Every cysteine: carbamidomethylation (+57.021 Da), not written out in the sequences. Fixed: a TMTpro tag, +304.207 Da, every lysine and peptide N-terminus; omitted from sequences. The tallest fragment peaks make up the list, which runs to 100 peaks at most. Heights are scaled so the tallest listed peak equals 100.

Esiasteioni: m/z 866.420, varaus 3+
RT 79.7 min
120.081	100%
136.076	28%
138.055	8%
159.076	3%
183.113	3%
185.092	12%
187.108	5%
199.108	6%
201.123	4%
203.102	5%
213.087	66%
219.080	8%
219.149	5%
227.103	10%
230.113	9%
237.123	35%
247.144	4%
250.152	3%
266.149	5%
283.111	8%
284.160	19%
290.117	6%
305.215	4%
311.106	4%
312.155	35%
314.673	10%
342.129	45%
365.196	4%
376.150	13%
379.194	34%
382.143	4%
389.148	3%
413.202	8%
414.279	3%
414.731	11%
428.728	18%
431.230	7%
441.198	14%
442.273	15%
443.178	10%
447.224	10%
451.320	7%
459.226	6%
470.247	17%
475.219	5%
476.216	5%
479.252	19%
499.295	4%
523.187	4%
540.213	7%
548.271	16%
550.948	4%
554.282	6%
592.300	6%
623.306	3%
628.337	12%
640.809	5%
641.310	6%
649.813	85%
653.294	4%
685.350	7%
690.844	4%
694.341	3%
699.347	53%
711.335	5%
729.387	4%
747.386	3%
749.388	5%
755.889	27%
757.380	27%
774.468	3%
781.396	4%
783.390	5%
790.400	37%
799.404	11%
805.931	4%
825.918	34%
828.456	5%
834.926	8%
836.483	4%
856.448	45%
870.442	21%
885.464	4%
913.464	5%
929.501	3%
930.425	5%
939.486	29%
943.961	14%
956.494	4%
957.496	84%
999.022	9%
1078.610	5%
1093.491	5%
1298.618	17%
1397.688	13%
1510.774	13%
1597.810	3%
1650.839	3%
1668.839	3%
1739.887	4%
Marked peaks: 237.123 [y2] | 548.271 [y5] | 711.335 [y6] | 442.273 [b1] | 499.295 [b2] | 250.152 [b2^2] | 628.337 [b3] | 314.673 [b3^2] | 757.380 [b4] | 379.194 [b4^2] | 856.448 [b5] | 428.728 [b5^2] | 957.496 [b6] | 479.252 [b6^2] | 592.300 [b8^2] | 1298.618 [b9] | 649.813 [b9^2] | 1397.688 [b10] | 699.347 [b10^2] | 1510.774 [b11] | 755.889 [b11^2] | 1597.810 [b12] | 799.404 [b12^2] | 1668.839 [b13] | 834.926 [b13^2] | 1739.887 [b14] | 870.442 [b14^2] | 943.961 [b15^2] | 939.486 [b6-H2O] | 470.247 [b6-H2O^2] | 640.809 [b9-H2O^2] | 790.400 [b12-H2O^2] | 1650.839 [b13-H2O] | 825.918 [b13-H2O^2] | 414.279 [a1] | 729.387 [a4] | 828.456 [a5] | 929.501 [a6] | 159.076 [int. SA] | 183.113 [int. VT-H2O] | 185.092 [int. PD-CO] | 199.108 [int. TP] | 201.123 [int. VT] | 213.087 [int. PD] | 219.080 [int. AM(ox)] | 219.149 [int. VF-CO] | 227.103 [int. PE] | 230.113 [int. SAA] | 247.144 [int. VF] | 283.111 [int. M(ox)Y-CO] | 290.117 [int. AAM(ox)] | 311.106 [int. M(ox)Y] | 312.155 [int. PDV] | 342.129 [int. PED] | 376.150 [int. YPD] | 382.143 [int. AM(ox)Y] | 441.198 [int. PEDV] | 443.178 [int. TPED] | 459.226 [int. PDVF] | 475.219 [int. YPDV] | 523.187 [int. M(ox)YPD] | 554.282 [int. PEDVL] | 641.310 [int. PEDVLS] | 120.081 [imm. F] | 136.076 [imm. Y] | 305.215 [whole tag]
Plausible peptides:
  HGEEVTPEDVLSAAM(ox)YPDVFA [99%]
Modified residues: oxidation on M15; Formula: C109[13C]7H174N24[15N]2O39S; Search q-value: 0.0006; Measured neutral mass: 2596.238 Da; Termini: one end was not made by the enzyme; Order not fixed by the main ion series: P7-E8, P17-V19, F20-A21

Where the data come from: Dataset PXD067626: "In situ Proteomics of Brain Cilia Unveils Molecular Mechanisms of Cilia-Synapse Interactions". The material is from Mus musculus. Experimental condition: extract: streptavidin-enriched biotinylated proteins; fraction: fraction 4. The proteins underwent trypsin digestion. How were the ions fragmented? By HCD.